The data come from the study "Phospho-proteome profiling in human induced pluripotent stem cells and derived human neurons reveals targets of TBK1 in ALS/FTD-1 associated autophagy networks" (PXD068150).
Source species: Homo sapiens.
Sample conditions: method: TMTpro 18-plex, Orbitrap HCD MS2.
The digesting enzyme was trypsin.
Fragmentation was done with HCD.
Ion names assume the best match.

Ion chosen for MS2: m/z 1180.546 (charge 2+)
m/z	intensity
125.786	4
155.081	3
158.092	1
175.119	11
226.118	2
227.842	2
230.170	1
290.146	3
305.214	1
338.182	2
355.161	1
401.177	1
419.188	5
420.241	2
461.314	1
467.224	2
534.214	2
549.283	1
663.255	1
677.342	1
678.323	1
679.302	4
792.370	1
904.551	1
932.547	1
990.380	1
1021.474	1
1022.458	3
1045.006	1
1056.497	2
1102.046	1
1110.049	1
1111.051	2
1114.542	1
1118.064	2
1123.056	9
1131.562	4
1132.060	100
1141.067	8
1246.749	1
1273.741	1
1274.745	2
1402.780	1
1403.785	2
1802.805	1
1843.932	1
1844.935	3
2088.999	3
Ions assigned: 175.119: y1 | 290.146: y2 | 419.188: y3 | 534.214: y4 | 663.255: y5 | 461.314: b1 | 932.547: b5 | 1273.741: b8 | 1402.780: b9 | 158.092: y1-NH3 | 401.177: y3-H2O | 1843.932: b13-H3PO4 | 904.551: a5 | 1131.562: p-H3PO4 2+ | 305.214: intact tag | 1274.745: b8 M+1 | 1403.785: b9 M+1
Assignment: [TMTpro]-RTIQEVLEEQS[Phospho]EDEDR (very strong)
Chemical formula: C87[13C]7H156N25[15N]2O41P; Monoisotopic mass: 2359.0865 Da; Intensity explained: 19%; Protein's organism: Homo sapiens; Precursor neutral mass: 2359.077 Da